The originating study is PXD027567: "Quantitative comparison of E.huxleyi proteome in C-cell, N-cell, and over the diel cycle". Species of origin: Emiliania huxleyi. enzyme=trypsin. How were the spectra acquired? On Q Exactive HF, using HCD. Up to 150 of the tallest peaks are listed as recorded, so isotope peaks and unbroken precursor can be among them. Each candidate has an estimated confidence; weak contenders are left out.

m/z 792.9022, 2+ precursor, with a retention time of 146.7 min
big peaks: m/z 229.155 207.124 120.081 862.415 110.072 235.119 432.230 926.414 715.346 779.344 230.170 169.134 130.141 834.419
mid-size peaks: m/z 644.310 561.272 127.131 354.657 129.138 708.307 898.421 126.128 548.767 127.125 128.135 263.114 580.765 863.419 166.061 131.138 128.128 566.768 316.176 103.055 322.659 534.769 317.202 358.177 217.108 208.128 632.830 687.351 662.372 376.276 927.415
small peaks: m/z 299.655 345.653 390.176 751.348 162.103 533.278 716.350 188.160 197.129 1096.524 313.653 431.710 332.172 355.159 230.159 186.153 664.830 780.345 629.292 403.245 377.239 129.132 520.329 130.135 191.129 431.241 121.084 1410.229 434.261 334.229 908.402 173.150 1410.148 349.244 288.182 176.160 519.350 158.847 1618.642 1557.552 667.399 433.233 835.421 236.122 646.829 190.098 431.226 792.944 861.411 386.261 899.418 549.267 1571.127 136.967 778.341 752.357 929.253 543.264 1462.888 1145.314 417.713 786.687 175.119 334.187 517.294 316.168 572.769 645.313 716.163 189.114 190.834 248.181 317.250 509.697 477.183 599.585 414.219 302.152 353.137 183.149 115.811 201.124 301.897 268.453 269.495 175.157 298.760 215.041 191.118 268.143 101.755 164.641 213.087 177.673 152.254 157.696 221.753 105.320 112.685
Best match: [+229.1629]-SDEM[+15.9949]AFPHPVPL [99%]
Mods: a TMT 6/10/11-plex tag on the N-terminus and oxidation on M4
Elemental formula: C69[13C]4H110N15[15N]O21S
Calculated mass: 1583.7857 Da
Precursor error: +2.6 ppm
Cleavages seen: 9 of 11
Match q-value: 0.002
Species: Emiliania huxleyi
Observed mass: 1583.790 Da
Residues the ladder does not order: P7-H8, P11-L12
Labelled peaks: 229.155 = y2, 317.202 = b1, 432.230 = b2, 561.272 = b3, 708.307 = b4, 779.344 = b5, 926.414 = b6, 580.765 = b8^2, 629.292 = b9^2, 414.219 = b2-18, 543.264 = b3-18, 644.310 = b4-64, 715.346 = b5-64, 862.415 = b6-64, 908.402 = b6-18, 1096.524 = b8-64, 533.278 = a3, 751.348 = a5, 898.421 = a6, 316.168 = internal AFP, 332.172 = internal PHP, 334.187 = internal HPV, 431.241 = internal PHPV, 110.072 = immonium H, 120.081 = immonium F, 230.170 = whole tag, 126.128 = tag reporter, 127.125 = tag reporter, 127.131 = tag reporter, 128.128 = tag reporter, 128.135 = tag reporter, 129.132 = tag reporter, 129.138 = tag reporter, 130.135 = tag reporter, 130.141 = tag reporter, 131.138 = tag reporter, 121.084 = immonium F 13C, 230.159 = y2 13C, 433.233 = b2 13C, 645.313 = b4-64 13C, 716.350 = b5-64 13C, 752.357 = a5 13C, 780.345 = b5 13C, 863.419 = b6-64 13C, 899.418 = a6 13C, 927.415 = b6 13C